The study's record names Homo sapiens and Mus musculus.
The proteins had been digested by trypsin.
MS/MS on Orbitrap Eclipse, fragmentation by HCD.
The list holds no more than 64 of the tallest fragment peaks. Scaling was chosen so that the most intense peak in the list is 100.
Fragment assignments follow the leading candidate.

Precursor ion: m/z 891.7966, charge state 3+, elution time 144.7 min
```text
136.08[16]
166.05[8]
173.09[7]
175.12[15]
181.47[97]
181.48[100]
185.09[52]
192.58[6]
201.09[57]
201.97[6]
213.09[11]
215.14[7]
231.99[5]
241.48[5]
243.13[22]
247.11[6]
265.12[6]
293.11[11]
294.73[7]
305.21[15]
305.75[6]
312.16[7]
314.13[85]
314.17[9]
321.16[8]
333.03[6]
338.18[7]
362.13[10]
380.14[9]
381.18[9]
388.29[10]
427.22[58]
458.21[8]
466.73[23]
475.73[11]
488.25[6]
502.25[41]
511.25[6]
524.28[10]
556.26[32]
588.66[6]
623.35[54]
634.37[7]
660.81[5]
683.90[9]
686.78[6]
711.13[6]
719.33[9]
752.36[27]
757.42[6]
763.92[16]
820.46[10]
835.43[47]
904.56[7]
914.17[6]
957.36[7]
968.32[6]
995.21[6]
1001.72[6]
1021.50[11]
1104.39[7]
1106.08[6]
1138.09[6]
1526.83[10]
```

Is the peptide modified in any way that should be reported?
Yes - acetylation on the N-terminus, carbamidomethylation on C11 and a TMTpro tag on K13.

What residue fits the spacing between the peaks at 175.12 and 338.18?
The spacing comes out at 163.06. That corresponds to tyrosine (Y), residue mass 163.06.

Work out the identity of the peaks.
175.12,y1 +R
338.18,y2 +Y
524.28,y4 +SV
623.35,y5 +V
835.43,y7 +PD
634.37,y8^2 +K[+304.2071]
683.90,y9^2 +V
1526.83,y10 +C[+57.0215]
763.92,y10^2
820.46,y11^2 +L
185.09,b2 +[+42.0106]-AA
314.13,b3 +E
427.22,b4 +L
556.26,b5 +E
719.33,b6 +Y
321.16,y2-NH3
173.09,internal-AE-CO
201.09,internal-AE
213.09,internal-PD
215.14,internal-EL-CO
243.13,internal-EL
265.12,internal-EY-CO
293.11,internal-EY
312.16,internal-PDV
314.17,internal-AEL
362.13,internal-YES-H2O
380.14,internal-YES
136.08,immonium Y
305.21,intact tag

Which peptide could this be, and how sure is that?
[+42.0106]-AAELEYESVLC[+57.0215]VK[+304.2071]PDVSVYR
Estimated probability: 99%

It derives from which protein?
Adaptin ear-binding coat-associated protein 1 (Necap1, Q9CR95, Mus musculus), residues 2 to 21.

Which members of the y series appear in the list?
y1, y2, y4, y5, y7, y8, y9, y10 and y11.

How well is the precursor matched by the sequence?
That is an error of -0.5 ppm, since the calculated m/z is 891.7970.